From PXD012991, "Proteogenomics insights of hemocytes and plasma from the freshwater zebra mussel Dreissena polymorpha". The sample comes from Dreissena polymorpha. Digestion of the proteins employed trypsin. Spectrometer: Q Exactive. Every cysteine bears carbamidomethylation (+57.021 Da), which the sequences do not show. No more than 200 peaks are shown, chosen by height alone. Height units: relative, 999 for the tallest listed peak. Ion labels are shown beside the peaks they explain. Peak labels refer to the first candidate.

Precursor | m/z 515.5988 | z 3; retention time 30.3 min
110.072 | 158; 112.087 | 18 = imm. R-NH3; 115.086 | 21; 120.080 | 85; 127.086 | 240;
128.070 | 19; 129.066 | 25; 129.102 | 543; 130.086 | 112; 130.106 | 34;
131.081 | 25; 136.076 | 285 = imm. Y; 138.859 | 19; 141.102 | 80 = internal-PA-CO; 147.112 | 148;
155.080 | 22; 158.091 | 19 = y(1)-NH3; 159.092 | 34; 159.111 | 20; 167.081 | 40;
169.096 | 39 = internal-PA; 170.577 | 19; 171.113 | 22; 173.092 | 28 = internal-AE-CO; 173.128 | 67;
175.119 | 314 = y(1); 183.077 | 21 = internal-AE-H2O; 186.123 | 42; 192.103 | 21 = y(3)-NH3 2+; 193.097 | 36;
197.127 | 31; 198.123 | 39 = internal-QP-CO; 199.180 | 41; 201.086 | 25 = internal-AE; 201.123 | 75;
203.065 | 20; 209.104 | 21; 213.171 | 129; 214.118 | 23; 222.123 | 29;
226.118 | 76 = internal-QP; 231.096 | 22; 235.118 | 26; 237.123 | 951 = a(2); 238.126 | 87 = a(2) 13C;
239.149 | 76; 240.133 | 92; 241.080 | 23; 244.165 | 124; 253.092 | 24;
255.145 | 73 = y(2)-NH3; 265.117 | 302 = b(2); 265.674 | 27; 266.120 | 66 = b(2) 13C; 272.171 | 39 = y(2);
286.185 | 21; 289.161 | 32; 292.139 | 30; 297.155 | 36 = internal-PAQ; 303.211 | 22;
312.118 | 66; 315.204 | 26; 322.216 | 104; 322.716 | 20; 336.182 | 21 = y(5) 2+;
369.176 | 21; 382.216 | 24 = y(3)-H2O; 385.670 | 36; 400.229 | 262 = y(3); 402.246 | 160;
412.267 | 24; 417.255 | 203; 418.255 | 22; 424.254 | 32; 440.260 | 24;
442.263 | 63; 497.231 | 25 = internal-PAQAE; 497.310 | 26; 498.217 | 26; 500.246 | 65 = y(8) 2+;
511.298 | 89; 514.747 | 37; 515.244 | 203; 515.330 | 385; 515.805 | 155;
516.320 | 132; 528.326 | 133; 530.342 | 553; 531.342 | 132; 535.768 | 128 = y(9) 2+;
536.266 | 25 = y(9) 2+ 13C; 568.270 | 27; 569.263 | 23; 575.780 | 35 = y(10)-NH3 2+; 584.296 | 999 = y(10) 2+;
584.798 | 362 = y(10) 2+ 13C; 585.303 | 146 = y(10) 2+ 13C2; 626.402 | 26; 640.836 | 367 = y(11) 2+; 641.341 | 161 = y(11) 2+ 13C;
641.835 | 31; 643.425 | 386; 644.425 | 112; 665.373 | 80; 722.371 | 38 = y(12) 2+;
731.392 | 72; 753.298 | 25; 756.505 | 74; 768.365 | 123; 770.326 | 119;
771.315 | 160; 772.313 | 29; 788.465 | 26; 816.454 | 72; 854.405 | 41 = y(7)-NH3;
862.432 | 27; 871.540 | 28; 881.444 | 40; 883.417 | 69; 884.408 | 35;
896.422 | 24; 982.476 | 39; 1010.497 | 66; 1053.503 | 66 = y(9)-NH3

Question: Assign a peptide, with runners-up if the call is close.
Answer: TYLPAQAERDQPR
Probability: 99%